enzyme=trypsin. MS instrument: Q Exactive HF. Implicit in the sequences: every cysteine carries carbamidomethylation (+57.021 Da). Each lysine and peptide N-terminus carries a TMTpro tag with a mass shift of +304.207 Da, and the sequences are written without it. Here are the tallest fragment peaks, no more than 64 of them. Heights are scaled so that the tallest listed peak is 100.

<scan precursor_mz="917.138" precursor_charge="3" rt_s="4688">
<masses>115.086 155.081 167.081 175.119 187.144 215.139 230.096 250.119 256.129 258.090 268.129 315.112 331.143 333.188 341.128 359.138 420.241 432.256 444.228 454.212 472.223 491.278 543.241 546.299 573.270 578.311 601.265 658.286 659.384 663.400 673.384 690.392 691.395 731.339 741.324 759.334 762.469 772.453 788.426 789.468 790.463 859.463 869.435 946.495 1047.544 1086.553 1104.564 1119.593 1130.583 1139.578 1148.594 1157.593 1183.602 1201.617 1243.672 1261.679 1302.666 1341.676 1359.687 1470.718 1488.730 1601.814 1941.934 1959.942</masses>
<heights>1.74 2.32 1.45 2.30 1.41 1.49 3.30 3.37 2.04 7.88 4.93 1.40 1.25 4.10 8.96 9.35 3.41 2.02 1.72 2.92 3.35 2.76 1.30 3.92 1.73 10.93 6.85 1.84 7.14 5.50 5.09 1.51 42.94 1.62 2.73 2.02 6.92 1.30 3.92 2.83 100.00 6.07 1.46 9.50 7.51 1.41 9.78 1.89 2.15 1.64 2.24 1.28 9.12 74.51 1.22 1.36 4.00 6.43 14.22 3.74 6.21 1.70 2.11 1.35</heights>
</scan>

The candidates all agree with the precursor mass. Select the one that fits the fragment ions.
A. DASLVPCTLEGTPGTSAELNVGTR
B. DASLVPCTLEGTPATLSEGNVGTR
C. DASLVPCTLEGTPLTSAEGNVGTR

A, DASLVPCTLEGTPGTSAELNVGTR. In terms of matched b and y ions, the counts are 24 for A, 20 for B and 20 for C.

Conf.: 0.99
Fragment ions: 175.119 y1 | 333.188 y3 | 432.256 y4 | 546.299 y5 | 659.384 y6 | 788.426 y7 | 859.463 y8 | 946.495 y9 | 1104.564 y11 | 1201.617 y12 | 1302.666 y13 | 1359.687 y14 | 1488.730 y15 | 1601.814 y16 | 1959.942 y19 | 1086.553 y21++ | 420.241 b1 | 491.278 b2 | 578.311 b3 | 691.395 b4 | 790.463 b5 | 1047.544 b7 | 1148.594 b8 | 1261.679 b9 | 1183.602 y12-H2O | 1341.676 y14-H2O | 1470.718 y15-H2O | 1941.934 y19-H2O | 673.384 b4-H2O | 772.453 b5-H2O | 1130.583 b8-H2O | 1243.672 b9-H2O | 663.400 a4 | 762.469 a5 | 155.081 int. PG | 187.144 int. TL-CO | 215.139 int. TL | 230.096 int. PC-CO | 256.129 int. GTP | 258.090 int. PC | 341.128 int. PCT-H2O | 359.138 int. PCT | 472.223 int. PCTL | 543.241 int. PGTSAE | 601.265 int. PCTLE | 658.286 int. PCTLEG